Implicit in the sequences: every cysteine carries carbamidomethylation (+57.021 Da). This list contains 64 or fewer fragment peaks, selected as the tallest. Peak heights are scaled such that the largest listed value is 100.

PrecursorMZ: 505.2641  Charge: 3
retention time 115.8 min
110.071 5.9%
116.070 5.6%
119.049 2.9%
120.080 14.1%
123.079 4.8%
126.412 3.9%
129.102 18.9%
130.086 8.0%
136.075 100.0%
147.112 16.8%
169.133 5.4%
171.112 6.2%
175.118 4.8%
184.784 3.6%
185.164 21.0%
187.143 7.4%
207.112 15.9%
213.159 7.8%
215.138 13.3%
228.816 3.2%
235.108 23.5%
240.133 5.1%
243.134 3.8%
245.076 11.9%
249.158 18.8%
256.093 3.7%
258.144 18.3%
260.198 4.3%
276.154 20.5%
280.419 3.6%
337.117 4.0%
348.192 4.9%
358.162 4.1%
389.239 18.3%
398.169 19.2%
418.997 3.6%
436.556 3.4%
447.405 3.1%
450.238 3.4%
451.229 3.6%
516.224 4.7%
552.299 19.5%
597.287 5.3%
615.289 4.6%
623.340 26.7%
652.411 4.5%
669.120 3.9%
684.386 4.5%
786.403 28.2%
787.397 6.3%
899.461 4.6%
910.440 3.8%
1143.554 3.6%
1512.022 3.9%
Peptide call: VLGTDELYAYIEK, 0.99
Modifications: none
Molecular formula: C70H108N14O23
Theoretical neutral mass: 1512.7712 Da
Matched intensity: 73%
Bonds covered: 9 of 12
Observed mass: 1512.770 Da
Ions assigned: y1-H2O+ 129.102 | y1-NH3+ 130.086 | immonium Y 136.075 | y1+ 147.112 | LG internal 171.112 | a2+ 185.164 | YA-CO internal 207.112 | b2+ 213.159 | EL-CO internal 215.138 | YA internal 235.108 | EL internal 243.134 | DE internal 245.076 | y2-H2O+ 258.144 | y2+ 276.154 | LYA internal 348.192 | DEL internal 358.162 | y3+ 389.239 | YAY internal 398.169 | y4+ 552.299 | b6-H2O+ 597.287 | b6+ 615.289 | y5+ 623.340 | y6+ 786.403 | y9+ 1143.554

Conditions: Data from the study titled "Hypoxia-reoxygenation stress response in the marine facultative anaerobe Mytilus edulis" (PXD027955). Organism of origin: Mytilus edulis. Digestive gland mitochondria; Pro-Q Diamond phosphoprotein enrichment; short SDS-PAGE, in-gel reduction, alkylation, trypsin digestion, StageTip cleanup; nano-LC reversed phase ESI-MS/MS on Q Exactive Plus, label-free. Conditions of this sample: material: digestive gland mitochondria; extract: phosphoprotein enrichment; treatment: normoxic control. The protease here was trypsin.